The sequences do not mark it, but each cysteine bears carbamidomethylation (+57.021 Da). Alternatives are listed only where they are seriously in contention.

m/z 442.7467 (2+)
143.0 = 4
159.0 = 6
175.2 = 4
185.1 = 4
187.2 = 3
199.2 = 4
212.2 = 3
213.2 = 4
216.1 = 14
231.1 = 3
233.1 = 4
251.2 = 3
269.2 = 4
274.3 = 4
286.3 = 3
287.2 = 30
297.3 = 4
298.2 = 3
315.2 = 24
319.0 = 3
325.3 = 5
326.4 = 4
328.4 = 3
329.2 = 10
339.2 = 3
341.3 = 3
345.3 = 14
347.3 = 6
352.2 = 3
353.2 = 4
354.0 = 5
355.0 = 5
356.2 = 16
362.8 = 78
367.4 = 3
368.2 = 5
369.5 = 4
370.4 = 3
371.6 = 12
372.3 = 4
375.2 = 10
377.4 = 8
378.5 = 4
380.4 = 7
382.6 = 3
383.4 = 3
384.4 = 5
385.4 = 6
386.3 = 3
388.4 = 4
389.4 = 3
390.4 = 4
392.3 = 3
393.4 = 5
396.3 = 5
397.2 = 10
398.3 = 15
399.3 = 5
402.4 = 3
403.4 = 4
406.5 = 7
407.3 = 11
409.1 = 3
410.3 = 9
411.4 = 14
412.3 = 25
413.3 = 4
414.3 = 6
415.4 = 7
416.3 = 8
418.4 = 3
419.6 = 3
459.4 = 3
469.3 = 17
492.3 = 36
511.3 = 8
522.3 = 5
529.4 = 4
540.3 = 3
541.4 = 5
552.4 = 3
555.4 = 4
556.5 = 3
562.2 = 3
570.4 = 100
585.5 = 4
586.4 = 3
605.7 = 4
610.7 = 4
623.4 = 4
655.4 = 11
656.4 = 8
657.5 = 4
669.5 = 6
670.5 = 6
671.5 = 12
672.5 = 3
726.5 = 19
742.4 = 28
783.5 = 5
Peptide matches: {"TGGVTISHL": "firm, 99%"}
Elemental formula: C38H65N11O13 | Calculated mass: 883.4763 Da | Share of listed intensity explained: 35% | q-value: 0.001 | Neutral mass: 883.479 Da | Peptide ends: one end was not made by the enzyme | Residues whose order the peaks leave open: none
Matched peaks: b2 = 159.0, b3 = 216.1, y2-H2O = 251.2, y2 = 269.2, a4 = 287.2, b4 = 315.2, y3 = 356.2, b8^2 = 377.4, b5-H2O = 398.3, b5-H2O M+1 = 399.3, b5 = 416.3, y4 = 469.3, b6-H2O = 511.3, b6 = 529.4, y5-H2O = 552.4, y5 = 570.4, y6 = 669.5, y7 = 726.5, y8 = 783.5

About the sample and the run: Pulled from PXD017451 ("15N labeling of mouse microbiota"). Sample details: organism: Mus musculus gut microbiota; material: stool; treatment: 15N-labelled diet; mixture: labelled sample plus unlabelled day 0 reference. The proteins had been digested by trypsin. Instrument = LTQ Orbitrap Elite; fragmentation = CID. Fragment tolerance: 0.5 m/z.